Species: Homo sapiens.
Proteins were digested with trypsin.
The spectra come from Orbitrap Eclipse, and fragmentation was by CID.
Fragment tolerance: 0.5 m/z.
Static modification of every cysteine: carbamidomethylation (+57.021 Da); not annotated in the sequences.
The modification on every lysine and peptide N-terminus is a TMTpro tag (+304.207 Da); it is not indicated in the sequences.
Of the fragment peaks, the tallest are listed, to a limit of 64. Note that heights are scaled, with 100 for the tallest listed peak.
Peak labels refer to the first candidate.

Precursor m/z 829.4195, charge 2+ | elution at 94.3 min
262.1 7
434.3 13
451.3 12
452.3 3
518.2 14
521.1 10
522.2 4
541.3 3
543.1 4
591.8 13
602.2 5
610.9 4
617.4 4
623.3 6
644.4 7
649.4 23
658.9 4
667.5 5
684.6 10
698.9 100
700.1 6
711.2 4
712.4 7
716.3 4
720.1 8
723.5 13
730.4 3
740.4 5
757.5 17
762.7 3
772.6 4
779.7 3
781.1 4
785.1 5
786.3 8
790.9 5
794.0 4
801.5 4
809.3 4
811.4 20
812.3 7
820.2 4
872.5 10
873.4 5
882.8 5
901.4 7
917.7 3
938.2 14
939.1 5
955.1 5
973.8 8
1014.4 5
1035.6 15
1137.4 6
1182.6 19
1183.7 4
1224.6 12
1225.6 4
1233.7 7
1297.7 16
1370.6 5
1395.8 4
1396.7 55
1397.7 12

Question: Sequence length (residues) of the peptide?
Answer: Number of residues: 11.

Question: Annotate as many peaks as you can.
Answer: 262.1 -> y(2), 623.3 -> y(5), 786.3 -> y(6), 901.4 -> y(7), 1014.4 -> y(8), 1224.6 -> y(10), 434.3 -> b(1), 644.4 -> b(3), 757.5 -> b(4), 872.5 -> b(5), 1035.6 -> b(6), 1182.6 -> b(7), 1297.7 -> b(8), 1396.7 -> b(9), 873.4 -> b(5) 13C, 1183.7 -> b(7) 13C, 1225.6 -> y(10) 13C, 1397.7 -> b(9) 13C

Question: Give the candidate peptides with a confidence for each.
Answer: EPIIDYFDVQD, very strong, 99%

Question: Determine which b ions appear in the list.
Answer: b1, b3, b4, b5, b6, b7, b8 and b9.

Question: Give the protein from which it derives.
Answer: Transcriptional repressor NF-X1 (NFX1, Q12986), residues 1110 to 1120.

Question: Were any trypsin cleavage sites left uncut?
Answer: None.